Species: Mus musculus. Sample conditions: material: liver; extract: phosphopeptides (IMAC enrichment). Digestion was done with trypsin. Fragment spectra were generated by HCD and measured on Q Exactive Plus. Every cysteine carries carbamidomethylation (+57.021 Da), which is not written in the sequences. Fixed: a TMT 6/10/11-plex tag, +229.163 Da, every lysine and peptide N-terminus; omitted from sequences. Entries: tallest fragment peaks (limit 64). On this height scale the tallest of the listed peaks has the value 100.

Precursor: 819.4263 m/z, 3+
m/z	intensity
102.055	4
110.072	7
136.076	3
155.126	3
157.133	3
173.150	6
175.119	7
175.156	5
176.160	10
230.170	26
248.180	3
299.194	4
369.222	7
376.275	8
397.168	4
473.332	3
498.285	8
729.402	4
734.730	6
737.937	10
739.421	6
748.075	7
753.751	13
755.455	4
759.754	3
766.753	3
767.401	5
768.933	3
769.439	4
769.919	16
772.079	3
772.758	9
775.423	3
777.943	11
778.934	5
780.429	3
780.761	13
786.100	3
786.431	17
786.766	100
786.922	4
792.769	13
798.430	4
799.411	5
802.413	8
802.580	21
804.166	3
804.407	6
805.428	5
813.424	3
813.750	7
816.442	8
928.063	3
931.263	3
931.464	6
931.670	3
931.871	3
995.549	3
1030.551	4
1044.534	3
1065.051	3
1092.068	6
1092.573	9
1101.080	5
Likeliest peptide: S[Phospho]FAATDSKDEELRVPPR
P(correct): 90%
Not ruled out: none
Mods: phosphorylation on S1; Formula: C98[13C]8H173N26[15N]2O36P; Error: +2.3 ppm; Matched intensity: 41%; Backbone bonds with an ion: 5 of 16; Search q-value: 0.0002; Protein match: Solute carrier family 66 member 2 (Slc66a2, Q80XM9); Protein positions: 110-126; Protein's organism: Mus musculus; Residues whose order the peaks leave open: F2-D6, S7-D9, E10-V14
Peak identities: 102.06 [imm. E], 175.12 [y1], 230.17 [tag ion], 369.22 [y3], 397.17 [b1], 498.29 [y8²⁺], 768.93 [y11-H2O²⁺], 769.44 [y11-H2O²⁺+i], 777.94 [y11²⁺], 786.77 [p-H3PO4³⁺], 804.41 [b6-H3PO4], 813.42 [p-H2O³⁺], 813.75 [p-NH3³⁺], 1030.55 [y16²⁺], 1092.57 [y9-H2O]